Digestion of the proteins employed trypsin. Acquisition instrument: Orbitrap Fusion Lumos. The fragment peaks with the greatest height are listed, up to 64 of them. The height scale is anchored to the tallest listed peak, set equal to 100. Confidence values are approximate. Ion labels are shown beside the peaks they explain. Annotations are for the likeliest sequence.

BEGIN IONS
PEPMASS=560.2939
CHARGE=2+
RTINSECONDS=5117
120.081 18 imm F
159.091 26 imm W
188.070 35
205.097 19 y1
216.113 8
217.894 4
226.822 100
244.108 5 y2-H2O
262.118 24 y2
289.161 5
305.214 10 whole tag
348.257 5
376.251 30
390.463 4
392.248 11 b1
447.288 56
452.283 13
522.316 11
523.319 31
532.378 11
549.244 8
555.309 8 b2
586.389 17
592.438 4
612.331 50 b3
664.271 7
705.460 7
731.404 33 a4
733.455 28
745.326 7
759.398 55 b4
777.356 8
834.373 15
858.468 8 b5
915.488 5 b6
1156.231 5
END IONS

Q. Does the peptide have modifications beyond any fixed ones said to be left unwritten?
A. Yes, the peptide bears a TMTpro tag on the N-terminus.

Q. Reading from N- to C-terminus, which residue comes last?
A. W = tryptophan.

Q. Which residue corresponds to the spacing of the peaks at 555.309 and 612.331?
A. Peak-to-peak difference 57.022; matches glycine (G), residue mass 57.021.

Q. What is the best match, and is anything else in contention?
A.
1) [+304.2071]-SYGFVGW, very strong

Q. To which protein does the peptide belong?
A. ABC-type Dipeptide transport protein, periplasmic (dppA, Q6MQU9), residues 285 to 291.

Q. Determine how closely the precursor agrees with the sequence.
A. Referenced to the computed m/z of 560.2933, the error is +1.0 ppm.